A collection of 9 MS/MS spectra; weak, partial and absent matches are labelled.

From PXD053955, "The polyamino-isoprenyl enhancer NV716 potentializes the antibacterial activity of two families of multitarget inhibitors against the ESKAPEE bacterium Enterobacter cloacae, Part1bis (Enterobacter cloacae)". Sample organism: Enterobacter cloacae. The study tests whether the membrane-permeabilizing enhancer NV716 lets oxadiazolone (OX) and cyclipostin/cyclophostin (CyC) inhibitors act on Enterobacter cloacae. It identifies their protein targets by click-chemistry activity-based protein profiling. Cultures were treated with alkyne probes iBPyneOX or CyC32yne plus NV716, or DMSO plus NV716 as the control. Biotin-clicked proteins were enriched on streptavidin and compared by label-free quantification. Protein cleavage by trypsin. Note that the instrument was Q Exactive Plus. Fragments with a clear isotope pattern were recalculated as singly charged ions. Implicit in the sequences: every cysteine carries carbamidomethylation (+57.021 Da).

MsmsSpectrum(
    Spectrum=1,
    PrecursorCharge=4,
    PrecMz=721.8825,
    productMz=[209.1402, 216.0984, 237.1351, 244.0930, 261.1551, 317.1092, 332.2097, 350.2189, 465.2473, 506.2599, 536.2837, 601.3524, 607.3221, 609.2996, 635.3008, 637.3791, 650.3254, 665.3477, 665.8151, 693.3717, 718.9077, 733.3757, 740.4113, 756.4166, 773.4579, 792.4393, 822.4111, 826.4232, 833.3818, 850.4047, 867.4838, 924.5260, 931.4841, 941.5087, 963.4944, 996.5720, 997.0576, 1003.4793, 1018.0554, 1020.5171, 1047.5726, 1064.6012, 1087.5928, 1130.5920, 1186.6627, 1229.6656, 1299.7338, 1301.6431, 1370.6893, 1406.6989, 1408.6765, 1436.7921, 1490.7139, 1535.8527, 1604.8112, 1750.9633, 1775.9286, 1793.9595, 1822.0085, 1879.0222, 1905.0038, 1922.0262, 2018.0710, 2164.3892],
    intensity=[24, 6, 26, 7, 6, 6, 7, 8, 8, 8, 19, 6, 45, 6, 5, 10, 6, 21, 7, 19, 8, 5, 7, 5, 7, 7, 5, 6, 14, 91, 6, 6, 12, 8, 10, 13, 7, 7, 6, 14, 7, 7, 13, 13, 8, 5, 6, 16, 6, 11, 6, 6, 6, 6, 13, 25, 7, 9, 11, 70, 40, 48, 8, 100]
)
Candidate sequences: unidentified
Precursor neutral mass: 2883.501 Da

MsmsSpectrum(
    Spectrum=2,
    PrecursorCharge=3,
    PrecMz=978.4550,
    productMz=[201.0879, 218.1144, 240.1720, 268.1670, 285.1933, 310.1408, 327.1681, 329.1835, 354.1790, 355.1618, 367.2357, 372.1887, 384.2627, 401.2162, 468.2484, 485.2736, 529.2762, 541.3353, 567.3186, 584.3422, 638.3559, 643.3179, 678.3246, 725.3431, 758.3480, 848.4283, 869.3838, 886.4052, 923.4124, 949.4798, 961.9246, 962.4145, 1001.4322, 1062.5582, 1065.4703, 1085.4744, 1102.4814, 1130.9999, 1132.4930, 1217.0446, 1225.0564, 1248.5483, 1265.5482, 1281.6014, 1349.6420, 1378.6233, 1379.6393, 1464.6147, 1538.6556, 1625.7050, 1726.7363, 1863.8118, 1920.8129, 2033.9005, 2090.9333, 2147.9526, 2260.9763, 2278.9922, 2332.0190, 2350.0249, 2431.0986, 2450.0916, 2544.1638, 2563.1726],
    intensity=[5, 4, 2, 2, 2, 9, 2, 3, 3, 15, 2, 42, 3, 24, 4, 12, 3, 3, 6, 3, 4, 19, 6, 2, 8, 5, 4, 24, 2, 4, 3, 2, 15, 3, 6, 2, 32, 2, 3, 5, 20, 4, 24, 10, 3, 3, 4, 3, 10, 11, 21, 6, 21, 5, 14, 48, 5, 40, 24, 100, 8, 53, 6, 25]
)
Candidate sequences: {"AEK[+43.0058]LVAMGGIGHTSCLYTDQDNQPER": 0.90}
Modified residues: carbamylation on K3
Formula: C121H193N37O44S2
Cleavages seen: 22 of 25
Precursor neutral mass: 2932.343 Da
Explained peaks: b2 201.0879, internal K[+43.0058]L 285.1933, b3-H2O 354.1790, b3-NH3 355.1618, b3 372.1887, internal K[+43.0058]LV 384.2627, y3 401.2162, b4-NH3 468.2484, b4 485.2736, y4 529.2762, b5-NH3 567.3186, b5 584.3422, b6-NH3 638.3559, y5 643.3179, y6 758.3480, y7-NH3 869.3838, y7 886.4052, y8 1001.4322, y19-H2O(2+) 1065.4703, y9 1102.4814, y20-H2O(2+) 1130.9999, y22(2+) 1225.0564, y10 1265.5482, y23(2+) 1281.6014, y11 1378.6233, y12 1538.6556, y13 1625.7050, y14 1726.7363, y15 1863.8118, y16 1920.8129, y17 2033.9005, y18 2090.9333, y19 2147.9526, y20-H2O 2260.9763, y20 2278.9922, y21-H2O 2332.0190, y21 2350.0249, y22-H2O 2431.0986, y23-H2O 2544.1638

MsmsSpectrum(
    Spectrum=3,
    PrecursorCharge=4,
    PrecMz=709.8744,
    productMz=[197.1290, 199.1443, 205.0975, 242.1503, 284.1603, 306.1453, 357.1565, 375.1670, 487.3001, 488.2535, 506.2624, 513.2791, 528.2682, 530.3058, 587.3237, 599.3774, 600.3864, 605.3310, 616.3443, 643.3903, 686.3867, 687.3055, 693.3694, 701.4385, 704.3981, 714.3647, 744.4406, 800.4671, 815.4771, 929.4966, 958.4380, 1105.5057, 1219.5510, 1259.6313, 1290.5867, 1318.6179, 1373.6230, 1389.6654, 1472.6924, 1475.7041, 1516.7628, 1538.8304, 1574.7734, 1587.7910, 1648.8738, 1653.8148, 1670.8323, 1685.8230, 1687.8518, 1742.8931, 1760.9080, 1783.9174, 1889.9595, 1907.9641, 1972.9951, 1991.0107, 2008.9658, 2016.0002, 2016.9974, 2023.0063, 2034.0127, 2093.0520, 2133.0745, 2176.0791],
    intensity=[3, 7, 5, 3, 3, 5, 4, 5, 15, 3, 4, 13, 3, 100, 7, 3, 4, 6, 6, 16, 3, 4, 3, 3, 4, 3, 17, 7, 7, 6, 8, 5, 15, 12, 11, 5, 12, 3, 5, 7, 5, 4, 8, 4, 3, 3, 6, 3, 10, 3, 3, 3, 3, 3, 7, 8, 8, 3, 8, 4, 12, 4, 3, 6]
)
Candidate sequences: {"GFTSLVVVPVGHHSVEDFNATLPK[+43.0058]SR": 0.40}
Precursor neutral mass: 2835.468 Da
Explained peaks: internal VP 197.1290, internal VV 199.1443, b2 205.0975, b3 306.1453, b4-H2O 375.1670, b5-H2O 488.2535, b5 506.2624, y4-NH3 513.2791, internal PVGHH 528.2682, y4 530.3058, b6-H2O 587.3237, b6 605.3310, y5 643.3903, b7-H2O 686.3867, b7 704.3981, y6 744.4406, y7 815.4771, b17-H2O 1742.8931, b17 1760.9080, b18-H2O 1889.9595, b18 1907.9641, y18-H2O 2016.0002, y18-NH3 2016.9974, y18 2034.0127, b20 2093.0520, y19 2133.0745, b21-H2O 2176.0791

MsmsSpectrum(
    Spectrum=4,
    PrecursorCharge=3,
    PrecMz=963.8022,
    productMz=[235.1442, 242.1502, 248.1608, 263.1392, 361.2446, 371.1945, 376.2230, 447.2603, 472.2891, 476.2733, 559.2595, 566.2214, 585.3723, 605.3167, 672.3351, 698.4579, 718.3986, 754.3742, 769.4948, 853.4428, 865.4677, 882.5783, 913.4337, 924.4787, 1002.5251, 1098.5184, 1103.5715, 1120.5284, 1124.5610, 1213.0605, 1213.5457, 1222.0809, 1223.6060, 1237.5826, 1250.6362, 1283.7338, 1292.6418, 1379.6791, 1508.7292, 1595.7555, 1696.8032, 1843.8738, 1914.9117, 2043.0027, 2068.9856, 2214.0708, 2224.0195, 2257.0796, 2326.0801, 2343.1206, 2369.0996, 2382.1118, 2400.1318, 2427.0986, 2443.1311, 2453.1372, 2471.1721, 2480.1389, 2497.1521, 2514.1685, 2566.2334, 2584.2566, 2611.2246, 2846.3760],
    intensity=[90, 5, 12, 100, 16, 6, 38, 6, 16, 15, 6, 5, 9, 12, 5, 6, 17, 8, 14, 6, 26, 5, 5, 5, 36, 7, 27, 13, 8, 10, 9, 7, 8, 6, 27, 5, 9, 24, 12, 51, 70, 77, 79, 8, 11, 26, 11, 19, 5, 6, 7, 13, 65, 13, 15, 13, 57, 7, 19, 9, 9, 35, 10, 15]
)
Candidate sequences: not identified
Precursor neutral mass: 2888.385 Da

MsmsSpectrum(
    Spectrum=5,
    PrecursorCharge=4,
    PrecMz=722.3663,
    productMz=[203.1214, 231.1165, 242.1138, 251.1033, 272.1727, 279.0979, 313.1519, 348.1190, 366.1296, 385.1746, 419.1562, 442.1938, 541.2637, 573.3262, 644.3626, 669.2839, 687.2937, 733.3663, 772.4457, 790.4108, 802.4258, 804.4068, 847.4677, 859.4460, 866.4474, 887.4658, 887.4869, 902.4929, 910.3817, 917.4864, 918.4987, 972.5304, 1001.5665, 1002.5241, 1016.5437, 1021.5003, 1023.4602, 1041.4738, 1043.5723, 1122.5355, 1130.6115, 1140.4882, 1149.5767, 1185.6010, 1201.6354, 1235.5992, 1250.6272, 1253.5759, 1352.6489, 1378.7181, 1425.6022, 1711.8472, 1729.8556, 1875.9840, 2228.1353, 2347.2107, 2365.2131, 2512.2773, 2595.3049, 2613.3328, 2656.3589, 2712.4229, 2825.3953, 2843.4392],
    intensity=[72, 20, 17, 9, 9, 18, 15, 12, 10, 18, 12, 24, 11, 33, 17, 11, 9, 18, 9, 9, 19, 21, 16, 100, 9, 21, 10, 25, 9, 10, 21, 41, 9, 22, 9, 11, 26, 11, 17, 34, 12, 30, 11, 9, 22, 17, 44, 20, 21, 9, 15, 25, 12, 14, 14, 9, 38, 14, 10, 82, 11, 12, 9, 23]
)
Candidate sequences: {"MVTFHTNHGDIVIK[+43.0058]TFDDKAPETVK": 0.85}
Modified residues: carbamylation on K14
Formula: C128H200N34O40S
Cleavages seen: 13 of 24
Precursor neutral mass: 2885.436 Da
Explained peaks: a2 203.1214, b2 231.1165, y5 573.3262, y6 644.3626, b13(2+) 733.3663, y7 772.4457, b21(3+) 804.4068, y8 887.4869, y9 1002.5241, b10 1140.4882, y10 1149.5767, y11 1250.6272, b11 1253.5759, b12 1352.6489, y23 2656.3589

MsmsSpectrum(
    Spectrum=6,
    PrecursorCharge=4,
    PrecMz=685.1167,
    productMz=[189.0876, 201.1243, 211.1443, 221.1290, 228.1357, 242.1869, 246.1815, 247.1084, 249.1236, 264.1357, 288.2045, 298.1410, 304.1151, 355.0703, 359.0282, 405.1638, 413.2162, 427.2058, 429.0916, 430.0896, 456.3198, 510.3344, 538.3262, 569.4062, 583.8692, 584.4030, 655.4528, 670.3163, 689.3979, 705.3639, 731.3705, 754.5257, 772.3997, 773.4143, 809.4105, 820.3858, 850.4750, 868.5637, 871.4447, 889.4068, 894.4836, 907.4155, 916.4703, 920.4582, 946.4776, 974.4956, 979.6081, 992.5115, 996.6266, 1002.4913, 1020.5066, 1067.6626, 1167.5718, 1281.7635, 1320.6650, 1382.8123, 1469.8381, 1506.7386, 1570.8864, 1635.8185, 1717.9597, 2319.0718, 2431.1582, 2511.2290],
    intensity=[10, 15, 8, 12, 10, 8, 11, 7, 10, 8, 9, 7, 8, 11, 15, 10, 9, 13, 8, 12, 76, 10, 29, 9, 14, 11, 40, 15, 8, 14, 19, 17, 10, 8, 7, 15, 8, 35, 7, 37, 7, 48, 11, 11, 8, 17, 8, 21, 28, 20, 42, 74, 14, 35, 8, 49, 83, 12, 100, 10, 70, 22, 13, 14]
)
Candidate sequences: {"LKN[+0.9840]GYQDSLFTSTDVAQNVAKPLVK": 0.95}
Modified residues: deamidation on N3
Formula: C122H197N31O40
Cleavages seen: 17 of 24
Species: Enterobacter cloacae
Precursor neutral mass: 2736.438 Da
Explained peaks: internal TS 189.0876, internal SL 201.1243, internal PL 211.1443, internal FT-CO 221.1290, b2 242.1869, y2 246.1815, internal FT 249.1236, internal STD 304.1151, internal TSTD 405.1638, internal VAQN 413.2162, y4 456.3198, y11(2+) 583.8692, y6 655.4528, b6 705.3639, y7 754.5257, b7 820.3858, y16-H2O(2+) 850.4750, y8 868.5637, b8-H2O 889.4068, b8 907.4155, y9-NH3 979.6081, a9 992.5115, y9 996.6266, b9-H2O 1002.4913, b9 1020.5066, y10 1067.6626, b10 1167.5718, y12 1281.7635, y13 1382.8123, y14 1469.8381, y15 1570.8864, y16 1717.9597

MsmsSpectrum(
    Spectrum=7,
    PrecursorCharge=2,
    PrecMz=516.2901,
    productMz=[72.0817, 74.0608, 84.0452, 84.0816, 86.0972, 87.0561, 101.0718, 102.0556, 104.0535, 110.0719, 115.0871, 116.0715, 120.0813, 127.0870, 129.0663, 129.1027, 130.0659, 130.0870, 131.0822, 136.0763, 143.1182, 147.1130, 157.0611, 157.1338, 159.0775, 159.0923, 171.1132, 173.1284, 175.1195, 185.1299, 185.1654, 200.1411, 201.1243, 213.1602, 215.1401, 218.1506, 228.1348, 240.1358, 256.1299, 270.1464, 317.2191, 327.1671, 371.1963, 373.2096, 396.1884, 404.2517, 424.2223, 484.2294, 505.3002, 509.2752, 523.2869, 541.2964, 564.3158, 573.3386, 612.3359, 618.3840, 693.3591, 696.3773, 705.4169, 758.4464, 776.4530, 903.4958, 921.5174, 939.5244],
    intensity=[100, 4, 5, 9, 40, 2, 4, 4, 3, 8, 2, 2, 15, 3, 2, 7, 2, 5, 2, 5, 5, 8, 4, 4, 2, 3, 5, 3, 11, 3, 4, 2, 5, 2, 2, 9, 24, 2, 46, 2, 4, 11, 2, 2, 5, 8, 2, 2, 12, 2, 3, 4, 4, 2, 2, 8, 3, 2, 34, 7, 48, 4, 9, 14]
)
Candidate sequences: {"[+27.9949]-GAVASLTSVAK": 0.85}
Modified residues: formylation on the N-terminus
Formula: C44H78N12O16
Cleavages seen: 9 of 10
Precursor neutral mass: 1030.566 Da
Explained peaks: Imm-V 72.0817, Imm-T 74.0608, Imm-K-NH3 84.0816, Imm-L/I 86.0972, a2 129.0663, y1-H2O 129.1027, y1-NH3 130.0870, internal AS-CO 131.0822, internal AV-CO 143.1182, y1 147.1130, b2 157.0611, internal AS 159.0775, internal AV 171.1132, y2-H2O 200.1411, y2-NH3 201.1243, internal LT 215.1401, y2 218.1506, a3 228.1348, b3 256.1299, y3 317.2191, b4 327.1671, internal ASLT 373.2096, b5-H2O 396.1884, y4 404.2517, y5 505.3002, b6-H2O 509.2752, y6 618.3840, y7 705.4169, y8-H2O 758.4464, y8 776.4530

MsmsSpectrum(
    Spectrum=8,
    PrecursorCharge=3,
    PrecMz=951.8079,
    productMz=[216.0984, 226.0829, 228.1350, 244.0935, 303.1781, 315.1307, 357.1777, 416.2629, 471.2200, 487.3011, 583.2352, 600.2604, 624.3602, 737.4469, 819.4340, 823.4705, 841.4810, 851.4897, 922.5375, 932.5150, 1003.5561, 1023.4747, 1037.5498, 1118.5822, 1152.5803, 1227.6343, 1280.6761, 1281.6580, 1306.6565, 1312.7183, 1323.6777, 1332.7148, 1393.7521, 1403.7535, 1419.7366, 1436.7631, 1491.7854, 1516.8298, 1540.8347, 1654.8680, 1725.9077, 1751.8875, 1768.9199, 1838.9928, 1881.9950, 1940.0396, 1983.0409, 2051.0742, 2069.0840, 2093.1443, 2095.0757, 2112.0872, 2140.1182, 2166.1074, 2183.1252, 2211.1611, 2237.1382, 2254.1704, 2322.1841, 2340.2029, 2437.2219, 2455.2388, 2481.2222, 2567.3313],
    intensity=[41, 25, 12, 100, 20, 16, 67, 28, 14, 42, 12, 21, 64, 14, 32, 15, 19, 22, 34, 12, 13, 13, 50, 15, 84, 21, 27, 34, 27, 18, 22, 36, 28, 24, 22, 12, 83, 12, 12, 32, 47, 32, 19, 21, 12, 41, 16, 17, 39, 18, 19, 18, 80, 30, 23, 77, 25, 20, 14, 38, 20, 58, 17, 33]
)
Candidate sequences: unknown
Precursor neutral mass: 2852.402 Da

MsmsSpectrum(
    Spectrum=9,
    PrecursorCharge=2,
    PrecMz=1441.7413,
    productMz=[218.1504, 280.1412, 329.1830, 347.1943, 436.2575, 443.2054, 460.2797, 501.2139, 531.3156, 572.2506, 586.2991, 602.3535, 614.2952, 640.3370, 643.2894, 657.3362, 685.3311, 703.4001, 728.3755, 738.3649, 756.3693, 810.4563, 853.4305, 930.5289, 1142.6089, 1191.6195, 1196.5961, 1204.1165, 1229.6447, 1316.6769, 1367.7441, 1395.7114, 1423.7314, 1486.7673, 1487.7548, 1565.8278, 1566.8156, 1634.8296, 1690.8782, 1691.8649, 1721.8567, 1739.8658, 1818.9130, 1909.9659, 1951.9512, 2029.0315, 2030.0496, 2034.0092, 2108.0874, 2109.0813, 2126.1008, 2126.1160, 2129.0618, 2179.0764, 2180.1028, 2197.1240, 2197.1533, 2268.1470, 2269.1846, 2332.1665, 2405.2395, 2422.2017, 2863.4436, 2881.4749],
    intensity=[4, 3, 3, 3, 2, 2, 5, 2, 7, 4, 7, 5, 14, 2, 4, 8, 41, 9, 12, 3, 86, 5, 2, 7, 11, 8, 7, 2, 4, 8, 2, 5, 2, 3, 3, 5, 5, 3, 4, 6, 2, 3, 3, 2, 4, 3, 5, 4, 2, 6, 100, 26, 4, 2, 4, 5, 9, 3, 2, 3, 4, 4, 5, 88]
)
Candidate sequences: {"LAEYHAAPPLQGFGISSPDQVTAAIEAK with an M+1 precursor": 0.99}
Modified residues: none
Formula: C130H201N33O41
Cleavages seen: 18 of 27
Species: Enterobacter cloacae
Precursor neutral mass: 2881.468 Da (M+1 peak)
Explained peaks: y2 218.1504, internal HAA 280.1412, y3-H2O 329.1830, y3 347.1943, internal PPLQ 436.2575, internal YHAA 443.2054, y4 460.2797, internal AEYH 501.2139, y5 531.3156, a5 586.2991, y6 602.3535, b5 614.2952, a6 657.3362, b6 685.3311, y7 703.4001, a7 728.3755, b7-H2O 738.3649, b7 756.3693, b8 853.4305, y9 930.5289, y11 1142.6089, b11 1191.6195, y12 1229.6447, y13 1316.6769, b13 1395.7114, y15 1486.7673, b15 1565.8278, b16-H2O 1634.8296, y17 1690.8782, b17-H2O 1721.8567, b17 1739.8658, y18 1818.9130, b19 1951.9512, y20 2029.0315, y20 M+1 2030.0496, y21-H2O 2108.0874, y21-NH3 2109.0813, y21 2126.1160, b21 2179.0764, y22-NH3 2180.1028, y22 2197.1533, y23 2268.1470, y24 2405.2395, b24 2422.2017, p 2881.4749